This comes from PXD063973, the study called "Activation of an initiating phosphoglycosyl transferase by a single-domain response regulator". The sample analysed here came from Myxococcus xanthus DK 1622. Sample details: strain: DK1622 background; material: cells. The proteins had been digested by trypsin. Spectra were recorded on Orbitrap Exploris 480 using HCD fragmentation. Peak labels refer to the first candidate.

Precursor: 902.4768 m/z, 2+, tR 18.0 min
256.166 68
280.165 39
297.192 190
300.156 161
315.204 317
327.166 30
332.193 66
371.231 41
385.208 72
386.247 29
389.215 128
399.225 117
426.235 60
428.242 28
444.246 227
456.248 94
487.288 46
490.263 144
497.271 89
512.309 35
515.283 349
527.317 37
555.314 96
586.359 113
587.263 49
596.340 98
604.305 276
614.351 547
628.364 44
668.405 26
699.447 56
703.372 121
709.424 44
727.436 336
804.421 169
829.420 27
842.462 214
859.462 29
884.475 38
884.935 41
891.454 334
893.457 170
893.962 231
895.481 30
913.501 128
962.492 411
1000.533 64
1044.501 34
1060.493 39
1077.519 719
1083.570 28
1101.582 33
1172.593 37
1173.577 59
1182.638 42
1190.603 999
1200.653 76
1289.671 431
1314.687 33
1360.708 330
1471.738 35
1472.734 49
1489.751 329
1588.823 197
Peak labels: 332.19 y3 | 389.22 y4 | 490.26 y5 | 604.31 y6 | 703.37 y7 | 804.42 y8 | 891.45 y9 | 962.49 y10 | 1077.52 y11 | 1190.60 y12 | 1289.67 y13 | 1360.71 y14 | 1489.75 y15 | 1588.82 y16 | 315.20 b3 | 444.25 b4 | 515.28 b5 | 614.35 b6 | 727.44 b7 | 842.46 b8 | 913.50 b9 | 1000.53 b10 | 1101.58 b11 | 1200.65 b12 | 1314.69 b13 | 829.42 b17^2 | 1060.49 y11-NH3 | 1172.59 y12-H2O | 1173.58 y12-NH3 | 1471.74 y15-H2O | 297.19 b3-H2O | 426.24 b4-H2O | 497.27 b5-H2O | 596.34 b6-H2O | 709.42 b7-H2O | 895.48 b9-H2O | 1083.57 b11-H2O | 1182.64 b12-H2O | 487.29 a5 | 586.36 a6 | 893.96 precursor-NH3^2 | 300.16 int. VEA | 399.23 int. VEAV | 1472.73 y15-H2O isotope
Proposed peptides:
- SKVEAVLDASTVNTGNAK (prob. 99%)
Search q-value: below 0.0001
Order not shown by the fragments: S1-K2, N16-A17